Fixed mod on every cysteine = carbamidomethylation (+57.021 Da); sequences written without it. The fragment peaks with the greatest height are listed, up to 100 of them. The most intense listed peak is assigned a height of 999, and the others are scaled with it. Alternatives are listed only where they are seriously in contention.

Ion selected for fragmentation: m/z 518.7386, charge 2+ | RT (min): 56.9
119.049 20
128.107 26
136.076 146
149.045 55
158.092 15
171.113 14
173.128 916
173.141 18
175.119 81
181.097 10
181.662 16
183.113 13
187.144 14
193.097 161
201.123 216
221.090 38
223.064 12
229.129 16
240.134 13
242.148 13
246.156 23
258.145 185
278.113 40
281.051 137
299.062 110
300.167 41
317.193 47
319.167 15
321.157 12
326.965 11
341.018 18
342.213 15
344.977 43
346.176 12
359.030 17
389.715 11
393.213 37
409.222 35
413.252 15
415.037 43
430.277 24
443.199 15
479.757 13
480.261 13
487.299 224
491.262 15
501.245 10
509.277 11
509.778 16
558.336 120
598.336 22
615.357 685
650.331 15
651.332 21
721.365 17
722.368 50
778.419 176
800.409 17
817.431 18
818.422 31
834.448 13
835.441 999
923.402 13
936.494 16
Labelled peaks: none made
Match: unknown

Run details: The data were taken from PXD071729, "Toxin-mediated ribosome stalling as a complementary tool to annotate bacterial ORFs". The analysed material came from Mycobacterium tuberculosis H37Rv. Proteins were digested with trypsin. MS used: Orbitrap Eclipse.